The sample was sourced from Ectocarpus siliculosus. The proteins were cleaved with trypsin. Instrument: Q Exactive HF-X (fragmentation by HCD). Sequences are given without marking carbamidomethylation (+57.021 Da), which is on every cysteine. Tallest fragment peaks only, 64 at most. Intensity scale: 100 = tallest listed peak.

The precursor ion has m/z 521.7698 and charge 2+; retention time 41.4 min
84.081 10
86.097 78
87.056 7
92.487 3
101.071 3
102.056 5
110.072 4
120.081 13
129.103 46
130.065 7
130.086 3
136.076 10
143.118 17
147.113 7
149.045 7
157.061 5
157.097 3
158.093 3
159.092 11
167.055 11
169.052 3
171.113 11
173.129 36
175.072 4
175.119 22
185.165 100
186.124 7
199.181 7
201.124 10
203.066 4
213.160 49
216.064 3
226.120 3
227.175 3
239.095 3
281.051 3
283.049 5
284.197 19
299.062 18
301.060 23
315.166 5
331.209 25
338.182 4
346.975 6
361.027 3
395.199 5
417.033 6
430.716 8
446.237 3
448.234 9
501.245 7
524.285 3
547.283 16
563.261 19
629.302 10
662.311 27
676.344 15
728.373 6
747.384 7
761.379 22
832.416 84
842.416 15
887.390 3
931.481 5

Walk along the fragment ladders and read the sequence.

Precursor at m/z 521.7698 and 2+, hence neutral mass 1041.525 Da.

y series | from C-terminus | start H2O + H+ (19.018):
y1 175.119: +156.101 = R
y2 338.182: +163.063 = Y
y3 501.245: +163.063 = Y
y4 629.302: +128.057 = Q
y5 728.373: +99.071 = V
y6 842.416: +114.043 = N
Between the last y ion and the whole peptide (MH+): 200.12 = a gap consistent with L/I + S, or T + V

b series (read from the N-terminus; start 1.007, a proton):
b2 201.124: +200.117 = a gap consistent with L/I + S, or T + V
b3 315.166: +114.042 = N

Putting the steps together: [200.117]NVQYYR. This is not a full sequence.

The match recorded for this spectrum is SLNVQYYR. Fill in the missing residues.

200.117 Da is SL, whose residues add up to 200.116.
Total: 1041.524 Da calculated, 1041.525 Da from the precursor.

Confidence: 99%
Ion assignments:
immonium L/I: 86.097
a2: 173.129
y1: 175.119
y6: 842.416
y4: 629.302
immonium Y: 136.076
b2: 201.124
immonium N: 87.056
y3: 501.245
y5: 728.373
b3: 315.166
y2: 338.182
y1-NH3: 158.093
b5-H2O: 524.285
immonium Q: 101.071